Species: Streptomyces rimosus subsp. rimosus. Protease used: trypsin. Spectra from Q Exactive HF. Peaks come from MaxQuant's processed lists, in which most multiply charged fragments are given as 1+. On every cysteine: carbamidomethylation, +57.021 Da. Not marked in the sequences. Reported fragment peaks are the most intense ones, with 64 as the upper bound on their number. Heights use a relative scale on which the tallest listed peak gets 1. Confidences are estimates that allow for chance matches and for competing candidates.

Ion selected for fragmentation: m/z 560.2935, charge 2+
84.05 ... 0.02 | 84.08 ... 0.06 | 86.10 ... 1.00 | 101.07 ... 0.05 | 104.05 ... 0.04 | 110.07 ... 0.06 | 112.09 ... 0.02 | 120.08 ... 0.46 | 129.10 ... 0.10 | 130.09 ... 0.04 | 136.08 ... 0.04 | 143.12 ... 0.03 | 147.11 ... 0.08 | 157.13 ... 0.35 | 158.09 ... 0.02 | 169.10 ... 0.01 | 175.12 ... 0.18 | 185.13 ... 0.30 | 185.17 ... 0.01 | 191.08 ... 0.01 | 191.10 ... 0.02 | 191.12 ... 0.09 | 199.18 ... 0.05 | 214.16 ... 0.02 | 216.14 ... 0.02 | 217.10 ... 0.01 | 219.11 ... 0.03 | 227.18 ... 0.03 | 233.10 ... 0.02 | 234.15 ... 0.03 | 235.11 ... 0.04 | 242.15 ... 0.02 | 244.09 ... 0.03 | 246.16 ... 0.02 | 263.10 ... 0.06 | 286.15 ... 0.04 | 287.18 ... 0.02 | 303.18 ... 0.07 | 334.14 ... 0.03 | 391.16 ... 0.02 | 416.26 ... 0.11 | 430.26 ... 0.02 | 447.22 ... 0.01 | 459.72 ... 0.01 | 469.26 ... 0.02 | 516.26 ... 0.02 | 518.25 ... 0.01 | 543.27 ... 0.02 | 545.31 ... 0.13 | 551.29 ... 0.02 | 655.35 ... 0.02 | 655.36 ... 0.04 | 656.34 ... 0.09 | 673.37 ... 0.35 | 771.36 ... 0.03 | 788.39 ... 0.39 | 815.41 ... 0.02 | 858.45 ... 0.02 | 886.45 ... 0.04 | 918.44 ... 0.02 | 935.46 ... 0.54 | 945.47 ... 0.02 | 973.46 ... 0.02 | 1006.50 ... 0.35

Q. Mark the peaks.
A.
mz,ion
175.12,y1
303.18,y2
416.26,y3
545.31,y4
673.37,y5
788.39,y6
935.46,y7
1006.50,y8
185.13,b2
447.22,b4
945.47,b8
158.09,y1-NH3
286.15,y2-NH3
655.36,y5-H2O
656.34,y5-NH3
771.36,y6-NH3
918.44,y7-NH3
459.72,y7-NH3(2+)
157.13,a2
551.29,parent-H2O(2+)
191.12,internal AF-CO
214.16,internal IQ-CO
219.11,internal AF
235.11,internal FD-CO
242.15,internal IQ
244.09,internal DQ
263.10,internal FD
334.14,internal AFD
391.16,internal FDQ
84.05,immonium E-H2O
86.10,immonium L/I
101.07,immonium Q
112.09,immonium R-NH3
120.08,immonium F

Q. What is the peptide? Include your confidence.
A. IAFDQEIQR
Assignment confidence: near certain